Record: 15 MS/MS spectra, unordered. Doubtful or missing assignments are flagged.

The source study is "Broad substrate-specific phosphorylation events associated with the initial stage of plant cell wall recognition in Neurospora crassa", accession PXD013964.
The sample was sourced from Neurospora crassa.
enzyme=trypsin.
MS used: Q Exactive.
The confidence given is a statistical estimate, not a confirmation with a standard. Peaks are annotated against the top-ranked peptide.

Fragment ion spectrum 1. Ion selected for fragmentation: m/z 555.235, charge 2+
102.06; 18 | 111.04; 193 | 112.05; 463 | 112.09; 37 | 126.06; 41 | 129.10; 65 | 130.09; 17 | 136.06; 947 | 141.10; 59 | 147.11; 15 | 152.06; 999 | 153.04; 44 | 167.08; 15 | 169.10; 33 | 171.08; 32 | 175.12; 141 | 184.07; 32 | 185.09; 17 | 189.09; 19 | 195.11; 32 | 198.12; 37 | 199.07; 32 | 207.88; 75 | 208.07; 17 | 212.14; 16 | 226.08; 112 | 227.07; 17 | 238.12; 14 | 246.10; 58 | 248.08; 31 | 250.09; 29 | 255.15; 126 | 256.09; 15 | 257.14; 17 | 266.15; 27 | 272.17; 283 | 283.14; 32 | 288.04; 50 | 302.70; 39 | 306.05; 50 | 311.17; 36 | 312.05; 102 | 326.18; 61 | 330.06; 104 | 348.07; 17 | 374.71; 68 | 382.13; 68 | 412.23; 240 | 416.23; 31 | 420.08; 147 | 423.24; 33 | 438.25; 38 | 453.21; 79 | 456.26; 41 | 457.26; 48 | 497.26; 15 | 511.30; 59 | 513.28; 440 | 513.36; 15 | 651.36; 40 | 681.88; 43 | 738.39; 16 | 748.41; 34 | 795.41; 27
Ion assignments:
a1	102.06
immonium R-NH3	112.09
y1	175.12
a2	189.09
b2-H2O	199.07
y2-NH3	255.15
b3-H2O	256.09
y5²⁺	257.14
y2	272.17
y4	416.23
y5	513.28
y8-H3PO4	738.39
y9-H3PO4	795.41
What it could be:
1) ESGGS[Phospho]VPGSPR | 0.85
2) ES[Phospho]GGSVPGSPR | 0.15
PTMs: phosphorylation on S5
Chemical formula: C41H69N14O20P
Bond coverage: 4 of 10
Protein: VHS domain-containing protein (NCU04724, Q7S6I0)
Location: 350-360

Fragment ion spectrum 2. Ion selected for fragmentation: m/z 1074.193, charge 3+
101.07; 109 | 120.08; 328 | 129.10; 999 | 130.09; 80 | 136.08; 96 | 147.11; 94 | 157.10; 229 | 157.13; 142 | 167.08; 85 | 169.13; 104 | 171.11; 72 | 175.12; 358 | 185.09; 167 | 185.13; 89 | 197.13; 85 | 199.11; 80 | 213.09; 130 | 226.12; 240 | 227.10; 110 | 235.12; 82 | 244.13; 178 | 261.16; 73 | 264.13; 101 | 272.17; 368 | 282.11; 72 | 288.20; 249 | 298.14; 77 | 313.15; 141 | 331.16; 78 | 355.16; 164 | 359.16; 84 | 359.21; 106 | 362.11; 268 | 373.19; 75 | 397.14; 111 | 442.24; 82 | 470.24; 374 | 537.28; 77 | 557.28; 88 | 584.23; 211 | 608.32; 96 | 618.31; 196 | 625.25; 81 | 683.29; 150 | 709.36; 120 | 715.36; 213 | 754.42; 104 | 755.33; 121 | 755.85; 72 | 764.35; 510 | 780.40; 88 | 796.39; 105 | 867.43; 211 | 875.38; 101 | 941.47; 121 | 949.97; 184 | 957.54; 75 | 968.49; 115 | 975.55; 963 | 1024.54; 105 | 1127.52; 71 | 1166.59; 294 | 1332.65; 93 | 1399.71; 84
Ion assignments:
immonium Q	101.07
immonium F	120.08
a2	129.10
b2	157.10
y1	175.12
int. ATA-H2O	226.12
int. ATA	244.13
int. SATA	331.16
int. PPS[Phospho]	362.11
int. PFQ	373.19
int. PPFQ	470.24
y4	537.28
y5	608.32
y12-H3PO4²⁺	618.31
y6	709.36
y14-H3PO4²⁺	715.36
y14-H2O²⁺	755.33
y14²⁺	764.35
y7	780.40
y8	867.43
y18-H3PO4²⁺	949.97
y9	968.49
b11	1024.54
y11	1166.59
y13-H3PO4	1332.65
What it could be:
1) GVGIQQGLPSSISPPFQPPS[Phospho]PTTSATASFQR | 0.90
PTMs: phosphorylation on S20
Chemical formula: C139H219N38O48P
Bond coverage: 11 of 30
Protein: C2H2-type domain-containing protein (NCU00694, Q7SHW0)
Location: 133-163

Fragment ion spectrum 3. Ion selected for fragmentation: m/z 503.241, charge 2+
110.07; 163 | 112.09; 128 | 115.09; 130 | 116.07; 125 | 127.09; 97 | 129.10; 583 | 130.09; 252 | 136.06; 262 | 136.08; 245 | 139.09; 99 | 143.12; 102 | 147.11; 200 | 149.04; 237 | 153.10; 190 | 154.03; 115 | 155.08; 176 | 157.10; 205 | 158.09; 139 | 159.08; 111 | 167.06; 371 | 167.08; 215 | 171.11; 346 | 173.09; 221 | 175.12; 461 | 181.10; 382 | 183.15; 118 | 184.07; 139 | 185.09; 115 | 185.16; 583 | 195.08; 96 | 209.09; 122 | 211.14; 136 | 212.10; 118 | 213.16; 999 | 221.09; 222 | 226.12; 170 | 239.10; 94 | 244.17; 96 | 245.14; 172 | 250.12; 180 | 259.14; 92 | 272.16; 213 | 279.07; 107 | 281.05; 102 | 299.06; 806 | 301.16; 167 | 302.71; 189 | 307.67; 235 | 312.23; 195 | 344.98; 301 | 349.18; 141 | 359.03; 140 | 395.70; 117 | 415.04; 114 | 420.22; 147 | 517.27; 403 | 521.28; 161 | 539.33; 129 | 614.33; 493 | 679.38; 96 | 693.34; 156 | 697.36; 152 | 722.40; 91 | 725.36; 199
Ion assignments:
immonium R-NH3	112.09
y1-NH3	158.09
b2	159.08
y1	175.12
y7²⁺	395.70
y4	521.28
y6	693.34
What it could be:
1) TGGPGDAFQR | 0.90
PTMs: none
Chemical formula: C42H64N14O15
Bond coverage: 5 of 9
Protein: F(1)-ATPase inhibitor IF(1), mitochondrial (inh1, V5IRA3)
Location: 35-44

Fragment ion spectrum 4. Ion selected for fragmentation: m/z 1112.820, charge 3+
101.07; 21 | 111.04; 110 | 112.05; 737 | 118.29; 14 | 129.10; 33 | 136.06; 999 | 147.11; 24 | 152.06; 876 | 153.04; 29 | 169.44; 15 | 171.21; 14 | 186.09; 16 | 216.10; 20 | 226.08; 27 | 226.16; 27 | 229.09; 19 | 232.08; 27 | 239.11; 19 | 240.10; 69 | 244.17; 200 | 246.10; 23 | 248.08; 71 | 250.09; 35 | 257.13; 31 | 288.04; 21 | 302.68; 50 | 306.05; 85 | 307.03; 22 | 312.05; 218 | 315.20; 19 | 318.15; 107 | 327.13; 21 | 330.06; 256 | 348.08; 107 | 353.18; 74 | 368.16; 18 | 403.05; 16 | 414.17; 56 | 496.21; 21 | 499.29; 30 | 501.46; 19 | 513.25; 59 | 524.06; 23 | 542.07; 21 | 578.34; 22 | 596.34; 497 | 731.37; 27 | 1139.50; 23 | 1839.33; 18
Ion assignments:
immonium Q	101.07
y1-H2O	129.10
y1	147.11
b2	186.09
y2-H2O	226.16
y2	244.17
y3	315.20
b4	414.17
b5-NH3	496.21
y5	499.29
b5	513.25
y6-H2O	578.34
y6	596.34
y11	1139.50
What it could be:
1) ANNNVNNNAGNNSATQSQQQQSTSST[Phospho]PPSAPK | 0.40
2) ANNNVNNNAGNNSATQSQQQQSTS[Phospho]STPPSAPK | 0.20
3) ANNNVNNNAGNNSATQSQQQQSTSS[Phospho]TPPSAPK | 0.20
4) ANNNVNNNAGNNSATQSQQQQST[Phospho]SSTPPSAPK | 0.05
Protein: Uncharacterized protein (NCU05646, Q7S614)
Location: 99-130

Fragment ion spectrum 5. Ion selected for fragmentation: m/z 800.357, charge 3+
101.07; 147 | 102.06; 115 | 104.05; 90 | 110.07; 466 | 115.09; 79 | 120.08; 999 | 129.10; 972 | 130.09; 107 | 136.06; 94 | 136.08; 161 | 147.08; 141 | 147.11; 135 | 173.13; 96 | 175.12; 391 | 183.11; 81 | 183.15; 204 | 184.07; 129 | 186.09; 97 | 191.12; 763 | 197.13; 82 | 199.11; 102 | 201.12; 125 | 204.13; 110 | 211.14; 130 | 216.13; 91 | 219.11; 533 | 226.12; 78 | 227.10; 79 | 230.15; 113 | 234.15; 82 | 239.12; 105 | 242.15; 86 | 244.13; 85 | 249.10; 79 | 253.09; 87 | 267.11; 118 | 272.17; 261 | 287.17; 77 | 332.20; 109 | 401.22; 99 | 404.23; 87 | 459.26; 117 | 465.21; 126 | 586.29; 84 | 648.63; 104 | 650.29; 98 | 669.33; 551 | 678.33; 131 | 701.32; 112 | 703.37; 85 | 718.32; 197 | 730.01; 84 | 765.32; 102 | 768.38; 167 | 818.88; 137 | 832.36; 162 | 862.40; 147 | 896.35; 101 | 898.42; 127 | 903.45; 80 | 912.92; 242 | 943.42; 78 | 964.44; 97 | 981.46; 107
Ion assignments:
immonium Q	101.07
immonium E	102.06
immonium H	110.07
immonium Y	136.08
y1	175.12
a2	183.15
b2	211.14
y3	404.23
int. PEHT	465.21
y11-H3PO4²⁺	669.33
y11²⁺	718.32
y14-H3PO4²⁺	818.88
y15-H3PO4²⁺	862.40
y7	898.42
y16-H3PO4²⁺	912.92
b9	964.44
y17-H3PO4²⁺	981.46
What it could be:
1) LPEHTSPSDVRDS[Phospho]YTTEQTR | 0.80

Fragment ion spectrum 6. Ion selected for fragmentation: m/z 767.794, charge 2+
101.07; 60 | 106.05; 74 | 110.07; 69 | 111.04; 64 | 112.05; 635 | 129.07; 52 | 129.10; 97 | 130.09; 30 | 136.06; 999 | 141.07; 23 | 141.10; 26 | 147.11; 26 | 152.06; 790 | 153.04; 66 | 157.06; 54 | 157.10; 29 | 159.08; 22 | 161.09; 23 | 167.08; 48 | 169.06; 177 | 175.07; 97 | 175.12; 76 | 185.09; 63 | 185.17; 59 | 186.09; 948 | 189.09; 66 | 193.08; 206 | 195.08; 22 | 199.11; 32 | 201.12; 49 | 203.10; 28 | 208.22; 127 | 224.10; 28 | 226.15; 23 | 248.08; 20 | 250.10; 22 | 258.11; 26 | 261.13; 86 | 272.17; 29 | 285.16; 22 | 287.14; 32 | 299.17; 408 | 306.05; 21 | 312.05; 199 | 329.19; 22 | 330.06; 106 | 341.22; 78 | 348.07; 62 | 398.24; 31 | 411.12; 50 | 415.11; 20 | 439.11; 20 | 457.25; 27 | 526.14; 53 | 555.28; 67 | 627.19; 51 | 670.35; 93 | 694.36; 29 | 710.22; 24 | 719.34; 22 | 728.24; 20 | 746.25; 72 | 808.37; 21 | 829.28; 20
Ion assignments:
immonium Q	101.07
y1	106.05
b2-NH3	169.06
y2-H2O	175.07
b2	186.09
y2	193.08
b3	299.17
int. QIV	341.22
b4	398.24
What it could be:
1) GQIVTTES[Phospho]DDDTSS | 0.35
2) GQIVTT[Phospho]ESDDDTSS | 0.20
3) GQIVTTESDDDT[Phospho]SS | 0.15
4) GQIVT[Phospho]TESDDDTSS | 0.15
Protein: Molybdopterin binding domain-containing protein (NCU08824, Q7S8Z1)
Location: 276-289

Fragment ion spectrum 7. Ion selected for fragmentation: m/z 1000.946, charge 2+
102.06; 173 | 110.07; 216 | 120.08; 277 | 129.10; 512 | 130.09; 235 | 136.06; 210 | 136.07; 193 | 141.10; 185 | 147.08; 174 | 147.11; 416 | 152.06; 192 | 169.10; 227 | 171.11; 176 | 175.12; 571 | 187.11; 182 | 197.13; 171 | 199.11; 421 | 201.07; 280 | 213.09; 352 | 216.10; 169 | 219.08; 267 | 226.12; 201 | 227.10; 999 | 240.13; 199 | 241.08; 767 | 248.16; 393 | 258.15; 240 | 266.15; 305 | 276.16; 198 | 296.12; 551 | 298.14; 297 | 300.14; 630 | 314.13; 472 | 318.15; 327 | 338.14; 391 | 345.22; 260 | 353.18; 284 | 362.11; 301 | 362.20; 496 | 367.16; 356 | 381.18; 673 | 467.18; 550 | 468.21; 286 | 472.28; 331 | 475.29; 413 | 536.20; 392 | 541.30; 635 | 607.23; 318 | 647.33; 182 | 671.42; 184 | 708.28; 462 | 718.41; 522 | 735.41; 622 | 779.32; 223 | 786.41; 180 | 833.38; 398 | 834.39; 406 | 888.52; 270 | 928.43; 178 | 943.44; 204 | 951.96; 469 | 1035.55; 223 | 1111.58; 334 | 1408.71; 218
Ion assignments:
immonium E	102.06
y1-H2O	129.10
y1-NH3	130.09
y1	147.11
int. IGS-H2O	240.13
b2-H3PO4	241.08
y2	248.16
int. IGS	258.15
int. PES-H2O	296.12
int. PES	314.13
int. M[Oxidation]GI	318.15
b3-H3PO4	338.14
y3	362.20
b4-H3PO4	467.18
y4	475.29
y7	718.41
y9	888.52
parent-H3PO4²⁺	951.96
y10	1035.55
What it could be:
1) [Acetyl]-S[Phospho]EPESATAAM[Oxidation]GIGSVLNTK | 0.98
PTMs: acetylation on the N-terminus, phosphorylation on S1 and oxidation on M10
Chemical formula: C79H134N21O35PS
Bond coverage: 7 of 18
Protein: Zinc finger protein 58 (NCU03975, Q7RU10)
Location: 2-20

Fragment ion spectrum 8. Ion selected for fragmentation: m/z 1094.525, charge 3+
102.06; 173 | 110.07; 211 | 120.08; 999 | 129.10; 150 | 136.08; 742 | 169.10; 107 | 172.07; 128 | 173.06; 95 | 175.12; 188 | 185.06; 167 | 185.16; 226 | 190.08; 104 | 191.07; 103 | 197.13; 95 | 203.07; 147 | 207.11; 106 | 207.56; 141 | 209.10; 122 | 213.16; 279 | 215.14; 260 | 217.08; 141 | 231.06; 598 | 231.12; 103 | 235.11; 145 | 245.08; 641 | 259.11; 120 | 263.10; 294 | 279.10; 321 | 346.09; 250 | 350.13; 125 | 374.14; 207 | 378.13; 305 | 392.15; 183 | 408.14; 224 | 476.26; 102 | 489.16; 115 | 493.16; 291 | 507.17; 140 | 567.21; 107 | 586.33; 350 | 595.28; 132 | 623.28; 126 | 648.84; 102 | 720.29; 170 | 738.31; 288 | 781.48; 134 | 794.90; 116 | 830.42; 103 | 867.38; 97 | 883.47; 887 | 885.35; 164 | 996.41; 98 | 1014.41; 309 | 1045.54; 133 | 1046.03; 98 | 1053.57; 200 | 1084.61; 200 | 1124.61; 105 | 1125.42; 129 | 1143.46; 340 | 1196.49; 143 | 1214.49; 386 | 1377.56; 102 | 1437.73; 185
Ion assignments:
immonium E	102.06
immonium H	110.07
immonium Y	136.08
y1	175.12
a2	185.16
b2	213.16
int. DYE	408.14
y5	586.33
b12-H3PO4²⁺	648.84
b7	781.48
b14-H3PO4²⁺	794.90
b15-H3PO4²⁺	830.42
y8	883.47
b9	1045.54
y10	1053.57
b10-H3PO4	1084.61
y11	1124.61
y14	1437.73
What it could be:
1) VIVANQRPS[Phospho]HPDYEASPSEAGLPAEPVNTR | 0.90
PTMs: phosphorylation on S9
Chemical formula: C138H218N41O50P
Bond coverage: 9 of 29
Protein: Methylenetetrahydrofolate reductase 2 (NCU09545, Q7S2B6)
Location: 364-393

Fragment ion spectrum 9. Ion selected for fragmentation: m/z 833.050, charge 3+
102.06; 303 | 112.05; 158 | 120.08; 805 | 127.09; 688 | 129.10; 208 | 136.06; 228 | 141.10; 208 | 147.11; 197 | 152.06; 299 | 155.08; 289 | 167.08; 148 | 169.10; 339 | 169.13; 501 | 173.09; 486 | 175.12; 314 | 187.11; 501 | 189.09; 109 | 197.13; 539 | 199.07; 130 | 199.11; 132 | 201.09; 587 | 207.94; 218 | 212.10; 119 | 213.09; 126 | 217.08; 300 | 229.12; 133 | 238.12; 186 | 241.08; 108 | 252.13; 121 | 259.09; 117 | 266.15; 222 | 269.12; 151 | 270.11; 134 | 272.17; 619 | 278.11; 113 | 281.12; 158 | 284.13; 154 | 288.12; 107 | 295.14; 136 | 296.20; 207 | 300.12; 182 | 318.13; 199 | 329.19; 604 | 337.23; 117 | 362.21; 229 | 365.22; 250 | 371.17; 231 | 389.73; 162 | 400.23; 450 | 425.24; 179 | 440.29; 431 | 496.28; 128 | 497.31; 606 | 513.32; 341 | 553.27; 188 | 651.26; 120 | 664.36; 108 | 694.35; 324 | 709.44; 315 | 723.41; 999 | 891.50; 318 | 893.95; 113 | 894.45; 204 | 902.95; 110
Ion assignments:
immonium E	102.06
y1-H2O	129.10
y1	147.11
a2	173.09
b2	201.09
int. GPP	252.13
int. PAP	266.15
b3-H2O	270.11
int. PEG	284.13
b3	288.12
int. PVV	296.20
int. SET-H2O	300.12
int. SET	318.13
y7²⁺	362.21
int. PAPV	365.22
int. PVVE	425.24
y4	440.29
int. PVVEA	496.28
y5	497.31
y7	723.41
y9	891.50
What it could be:
1) AESETPAPVVEAEES[Phospho]PAPEGPPVK | 0.80
2) AESET[Phospho]PAPVVEAEESPAPEGPPVK | 0.10
Protein: Uncharacterized protein (NCU07409, Q7S0U6)
Location: 50-73

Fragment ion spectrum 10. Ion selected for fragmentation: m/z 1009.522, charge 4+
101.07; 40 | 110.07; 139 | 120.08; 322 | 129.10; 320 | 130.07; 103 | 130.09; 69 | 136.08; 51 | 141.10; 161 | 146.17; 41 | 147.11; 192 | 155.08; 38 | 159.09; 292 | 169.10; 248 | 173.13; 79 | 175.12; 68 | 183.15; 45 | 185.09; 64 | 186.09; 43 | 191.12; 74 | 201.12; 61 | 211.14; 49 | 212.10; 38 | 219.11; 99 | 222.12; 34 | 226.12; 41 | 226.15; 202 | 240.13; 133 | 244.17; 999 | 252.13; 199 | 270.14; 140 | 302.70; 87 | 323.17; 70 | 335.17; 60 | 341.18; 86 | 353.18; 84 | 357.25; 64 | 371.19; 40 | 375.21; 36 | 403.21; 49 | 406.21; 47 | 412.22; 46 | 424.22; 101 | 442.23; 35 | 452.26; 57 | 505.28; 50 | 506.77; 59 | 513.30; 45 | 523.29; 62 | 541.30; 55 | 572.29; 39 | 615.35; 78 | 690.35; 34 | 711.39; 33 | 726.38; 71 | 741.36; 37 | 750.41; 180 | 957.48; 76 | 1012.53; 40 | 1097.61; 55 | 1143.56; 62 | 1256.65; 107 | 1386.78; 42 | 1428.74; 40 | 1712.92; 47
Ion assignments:
immonium Q	101.07
immonium H	110.07
y1-H2O	129.10
y1-NH3	130.09
a2	141.10
y1	147.11
immonium W	159.09
b2	169.10
int. TV-CO	173.13
int. PL-CO	183.15
int. PS	185.09
int. GQ	186.09
int. TV	201.12
int. PL	211.14
int. NP	212.10
b3-H2O	222.12
int. QP	226.12
y2-H2O	226.15
b3	240.13
y2	244.17
int. PAT-H2O	252.13
int. PAT	270.14
b4-H2O	323.17
b4	341.18
y3	357.25
int. PATT	371.19
int. PPAH	403.21
y11³⁺	412.22
b5-H2O	424.22
b5	442.23
a6	513.30
b6-H2O	523.29
b6	541.30
b8	726.38
y14²⁺	750.41
b30³⁺	1012.53
y10	1097.61
What it could be:
1) APATTVGQPSLNPLSRPVPIDGSVT[Phospho]PPAHPTADGLWIPK | 0.40
2) APATTVGQPSLNPLSRPVPIDGS[Phospho]VTPPAHPTADGLWIPK | 0.20
3) APATTVGQPSLNPLS[Phospho]RPVPIDGSVTPPAHPTADGLWIPK | 0.15
4) APATTVGQPS[Phospho]LNPLSRPVPIDGSVTPPAHPTADGLWIPK | 0.15
Protein: Trehalose-phosphatase (NCU05041, Q7RX47)
Location: 217-255

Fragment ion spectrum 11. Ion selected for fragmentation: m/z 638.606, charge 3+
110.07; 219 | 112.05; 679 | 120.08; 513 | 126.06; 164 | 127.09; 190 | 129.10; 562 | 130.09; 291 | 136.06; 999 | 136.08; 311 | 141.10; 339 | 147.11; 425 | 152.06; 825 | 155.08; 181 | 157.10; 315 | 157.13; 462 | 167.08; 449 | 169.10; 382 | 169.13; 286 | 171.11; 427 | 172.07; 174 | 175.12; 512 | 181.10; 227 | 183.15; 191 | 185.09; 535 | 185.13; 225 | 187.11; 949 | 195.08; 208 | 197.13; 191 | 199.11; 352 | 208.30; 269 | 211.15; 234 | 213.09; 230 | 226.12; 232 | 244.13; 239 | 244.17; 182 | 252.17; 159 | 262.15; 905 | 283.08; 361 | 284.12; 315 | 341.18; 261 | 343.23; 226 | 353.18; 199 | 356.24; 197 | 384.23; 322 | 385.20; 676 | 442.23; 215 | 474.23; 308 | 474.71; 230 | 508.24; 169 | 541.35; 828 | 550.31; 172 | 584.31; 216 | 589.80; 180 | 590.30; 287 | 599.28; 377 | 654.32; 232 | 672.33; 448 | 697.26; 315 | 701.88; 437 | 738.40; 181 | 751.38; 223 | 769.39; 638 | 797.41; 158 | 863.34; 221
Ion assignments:
y1	175.12
b2-H2O	226.12
b2	244.13
y2	262.15
y7²⁺	385.20
y4	474.23
int. PPTPD	508.24
b7-H3PO4	599.28
y6-H2O	654.32
y6	672.33
b7	697.26
y7-H2O	751.38
y7	769.39
b9-H3PO4	863.34
What it could be:
1) KDS[Phospho]TGGAPS[Phospho]IAPPTPDSR | 0.60
2) KDST[Phospho]GGAPS[Phospho]IAPPTPDSR | 0.30
Protein: Calcium-transporting ATPase (nca-2, Q1K6I5)
Location: 1326-1343

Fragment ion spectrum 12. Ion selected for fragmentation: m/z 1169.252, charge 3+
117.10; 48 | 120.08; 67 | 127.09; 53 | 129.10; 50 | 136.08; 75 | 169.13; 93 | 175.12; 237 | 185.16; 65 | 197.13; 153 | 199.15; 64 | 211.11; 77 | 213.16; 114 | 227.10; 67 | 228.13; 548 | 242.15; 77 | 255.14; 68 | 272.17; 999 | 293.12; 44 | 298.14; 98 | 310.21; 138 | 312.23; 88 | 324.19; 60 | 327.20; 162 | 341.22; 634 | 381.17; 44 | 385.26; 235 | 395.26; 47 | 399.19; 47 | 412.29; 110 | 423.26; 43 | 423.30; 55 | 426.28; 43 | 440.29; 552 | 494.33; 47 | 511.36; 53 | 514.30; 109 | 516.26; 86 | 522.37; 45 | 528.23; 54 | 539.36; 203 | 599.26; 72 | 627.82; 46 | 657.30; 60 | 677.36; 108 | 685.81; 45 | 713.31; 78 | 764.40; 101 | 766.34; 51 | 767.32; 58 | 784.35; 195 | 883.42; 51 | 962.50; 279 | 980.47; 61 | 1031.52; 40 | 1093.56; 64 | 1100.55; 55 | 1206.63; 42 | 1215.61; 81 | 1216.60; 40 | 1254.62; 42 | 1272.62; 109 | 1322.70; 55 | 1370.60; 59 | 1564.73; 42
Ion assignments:
immonium Y	136.08
int. VP-CO	169.13
y1	175.12
int. LV-CO	185.16
int. VP	197.13
int. VV	199.15
b2-NH3	211.11
int. LV	213.16
int. PE	227.10
b2	228.13
int. QL	242.15
y2-NH3	255.14
y2	272.17
int. PEA	298.14
int. PVL	310.21
int. LVV	312.23
b3-NH3	324.19
b3	341.22
y3	385.26
int. PEAT	399.19
a4	412.29
b4-NH3	423.26
int. PVLL	423.30
b4	440.29
a5	511.36
y4	514.30
y9-H3PO4²⁺	516.26
int. PVLLV	522.37
int. PEATE	528.23
b5	539.36
y11²⁺	657.30
y5	677.36
y12²⁺	685.81
y6	764.40
y8	962.50
y9-H3PO4	1031.52
y11-H3PO4	1215.61
y12-H3PO4	1272.62
b13	1322.70
y12	1370.60
y14-H3PO4	1564.73
What it could be:
1) VQLVVPEATEANAPVLLVYEGPSS[Phospho]PTSYEIPR | 0.95
PTMs: phosphorylation on S24
Chemical formula: C155H246N37O53P
Bond coverage: 14 of 31
Protein: RNA binding effector protein Scp160 (NCU03897, V5IM50)
Location: 566-597

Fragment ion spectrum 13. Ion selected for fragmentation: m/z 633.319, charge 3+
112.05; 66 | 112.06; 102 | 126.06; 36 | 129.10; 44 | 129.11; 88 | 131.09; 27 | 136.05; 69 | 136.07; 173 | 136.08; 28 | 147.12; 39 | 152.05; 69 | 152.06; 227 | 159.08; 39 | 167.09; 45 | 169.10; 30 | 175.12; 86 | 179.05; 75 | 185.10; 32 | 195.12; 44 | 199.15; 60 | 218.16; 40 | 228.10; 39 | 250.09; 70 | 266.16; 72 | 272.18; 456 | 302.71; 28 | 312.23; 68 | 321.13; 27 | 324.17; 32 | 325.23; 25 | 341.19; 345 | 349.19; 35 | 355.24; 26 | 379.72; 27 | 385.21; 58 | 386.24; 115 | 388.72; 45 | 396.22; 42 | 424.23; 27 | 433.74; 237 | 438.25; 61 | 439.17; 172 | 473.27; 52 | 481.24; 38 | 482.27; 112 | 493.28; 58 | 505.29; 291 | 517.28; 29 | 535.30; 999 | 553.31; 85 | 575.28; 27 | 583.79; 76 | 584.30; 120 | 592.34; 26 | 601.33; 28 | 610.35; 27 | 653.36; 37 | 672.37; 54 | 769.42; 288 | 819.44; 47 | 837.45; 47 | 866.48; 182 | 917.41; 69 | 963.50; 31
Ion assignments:
y8²⁺	385.21
y4	386.24
b5-H3PO4	424.23
y9²⁺	433.74
y5	473.27
int. PPAQS	481.24
y10²⁺	482.27
y6-NH3	584.30
y6	601.33
int. PVKTPS	610.35
b7-H3PO4	653.36
y7	672.37
y8	769.42
b9-H3PO4	837.45
y9	866.48
b9-H2O	917.41
What it could be:
1) SAS[Phospho]PVKTPSPPPAQSPAAK | 0.50
2) SASPVKT[Phospho]PSPPPAQSPAAK | 0.20
3) S[Phospho]ASPVKTPSPPPAQSPAAK | 0.20
4) SASPVKTPS[Phospho]PPPAQSPAAK | 0.05
Protein: Protein BNI4 (NCU00064, Q7RX86)
Location: 414-432

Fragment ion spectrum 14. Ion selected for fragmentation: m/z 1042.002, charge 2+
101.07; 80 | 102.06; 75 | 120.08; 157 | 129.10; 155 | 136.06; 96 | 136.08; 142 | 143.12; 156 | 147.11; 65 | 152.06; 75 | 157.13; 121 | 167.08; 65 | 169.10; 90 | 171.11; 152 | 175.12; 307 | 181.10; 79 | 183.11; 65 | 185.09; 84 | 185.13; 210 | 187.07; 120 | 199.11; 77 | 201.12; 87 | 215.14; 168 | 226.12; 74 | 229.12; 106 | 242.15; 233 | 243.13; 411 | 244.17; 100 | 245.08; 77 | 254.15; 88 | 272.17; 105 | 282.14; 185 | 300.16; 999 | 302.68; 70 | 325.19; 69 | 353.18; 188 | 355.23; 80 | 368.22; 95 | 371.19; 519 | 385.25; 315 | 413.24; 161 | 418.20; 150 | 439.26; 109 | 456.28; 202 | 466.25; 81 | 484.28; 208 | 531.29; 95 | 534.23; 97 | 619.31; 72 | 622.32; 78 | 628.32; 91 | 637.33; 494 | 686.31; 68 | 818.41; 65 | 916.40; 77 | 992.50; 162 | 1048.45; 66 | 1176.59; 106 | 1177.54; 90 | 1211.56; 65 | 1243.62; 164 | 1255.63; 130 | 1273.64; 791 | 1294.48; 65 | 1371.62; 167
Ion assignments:
immonium E	102.06
int. GI-CO	143.12
int. IA-CO	157.13
int. PS-H2O	167.08
int. GI	171.11
y1	175.12
int. SL-H2O	183.11
int. PS	185.09
int. IA	185.13
int. EG	187.07
int. SL	201.12
a2	215.14
int. ID	229.12
int. GIA	242.15
b2	243.13
b3-H2O	282.14
b3	300.16
int. GIAI	355.23
int. EGIA	371.19
a4	385.25
b4	413.24
y4-H3PO4	418.20
a5	456.28
b5	484.28
y5-H3PO4	531.29
y13-H3PO4²⁺	637.33
y13²⁺	686.31
y10-H3PO4	992.50
y12-H3PO4	1176.59
y13-H3PO4	1273.64
y13	1371.62
What it could be:
1) IEGIAIDPPSSSSSLLSSS[Phospho]R | 0.40
2) IEGIAIDPPSSSSSLLSS[Phospho]SR | 0.30
3) IEGIAIDPPSSSSSLLS[Phospho]SSR | 0.25
Protein: Uncharacterized protein (NCU02461, Q7S446)
Location: 245-264

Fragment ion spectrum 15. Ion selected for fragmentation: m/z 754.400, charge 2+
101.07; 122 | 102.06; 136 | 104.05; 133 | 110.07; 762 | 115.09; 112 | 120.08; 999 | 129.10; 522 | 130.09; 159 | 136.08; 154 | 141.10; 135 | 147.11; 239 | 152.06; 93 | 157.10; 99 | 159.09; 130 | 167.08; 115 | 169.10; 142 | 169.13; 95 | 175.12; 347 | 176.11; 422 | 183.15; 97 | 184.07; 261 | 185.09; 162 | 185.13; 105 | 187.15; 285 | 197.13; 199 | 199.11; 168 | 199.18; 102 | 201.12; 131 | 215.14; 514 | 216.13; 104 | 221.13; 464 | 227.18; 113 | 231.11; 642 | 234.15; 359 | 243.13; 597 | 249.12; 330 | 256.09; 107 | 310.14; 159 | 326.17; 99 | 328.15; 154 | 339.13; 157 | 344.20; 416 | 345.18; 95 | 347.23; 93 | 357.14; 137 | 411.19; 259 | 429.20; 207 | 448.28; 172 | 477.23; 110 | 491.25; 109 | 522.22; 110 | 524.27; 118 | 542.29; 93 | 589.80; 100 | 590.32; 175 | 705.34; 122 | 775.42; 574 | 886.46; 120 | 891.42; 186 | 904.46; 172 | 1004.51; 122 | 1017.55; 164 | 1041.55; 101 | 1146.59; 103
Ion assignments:
immonium E	102.06
immonium F	120.08
y1-H2O	129.10
y1-NH3	130.09
y1	147.11
y2-H2O	216.13
a2	221.13
b2-H2O	231.11
y2	234.15
b2	249.12
int. EPT-H2O	310.14
int. EPT	328.15
b3-H2O	344.20
y3	347.23
int. PTET	429.20
y4	448.28
b4	491.25
int. PTETI	542.29
y7	775.42
y8-H2O	886.46
y8	904.46
y9	1017.55
y10	1146.59
What it could be:
1) FTLEIEPTETISK | 0.99
PTMs: none
Chemical formula: C68H110N14O24
Bond coverage: 9 of 12
Protein: UV excision repair protein RAD23 (rad23, Q7S306)
Location: 13-25